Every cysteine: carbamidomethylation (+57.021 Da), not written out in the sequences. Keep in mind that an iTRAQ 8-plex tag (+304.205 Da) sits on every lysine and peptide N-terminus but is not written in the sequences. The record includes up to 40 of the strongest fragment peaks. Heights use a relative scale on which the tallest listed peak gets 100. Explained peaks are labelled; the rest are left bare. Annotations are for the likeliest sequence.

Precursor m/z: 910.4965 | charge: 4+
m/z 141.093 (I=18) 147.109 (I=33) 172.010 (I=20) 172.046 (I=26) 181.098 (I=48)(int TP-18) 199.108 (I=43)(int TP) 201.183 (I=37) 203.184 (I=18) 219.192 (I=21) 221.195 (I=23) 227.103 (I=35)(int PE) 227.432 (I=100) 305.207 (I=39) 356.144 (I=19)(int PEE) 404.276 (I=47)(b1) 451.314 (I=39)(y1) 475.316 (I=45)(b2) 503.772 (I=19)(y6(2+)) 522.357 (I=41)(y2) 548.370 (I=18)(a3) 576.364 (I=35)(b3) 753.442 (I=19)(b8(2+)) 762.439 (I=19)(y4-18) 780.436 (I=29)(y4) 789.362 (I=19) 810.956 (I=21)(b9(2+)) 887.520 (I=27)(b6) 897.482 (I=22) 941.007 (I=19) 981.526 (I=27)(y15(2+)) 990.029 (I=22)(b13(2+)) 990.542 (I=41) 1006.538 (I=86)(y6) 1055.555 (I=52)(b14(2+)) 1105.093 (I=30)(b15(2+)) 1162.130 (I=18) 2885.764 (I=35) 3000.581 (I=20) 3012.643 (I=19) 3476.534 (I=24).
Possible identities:
#1 VATPVDWKN[Deamidated]GDSVMVLPTIPEEEAK - confident, 98%
Elemental formula: C142[13C]21H264N37[15N]3O50S | Calculated monoisotopic mass: 3637.9681 Da | Backbone bonds with an ion: 14 of 24 | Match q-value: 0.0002 | Neutral mass: 3637.957 Da | Residues whose order the peaks leave open: P4-D6, W7-K8, D11-V13, L16-I19, P20-E21

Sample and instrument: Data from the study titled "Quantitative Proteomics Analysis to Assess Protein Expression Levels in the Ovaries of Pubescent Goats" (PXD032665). Biological source: Capra hircus. Proteins were digested with trypsin. Which instrument? Q Exactive HF.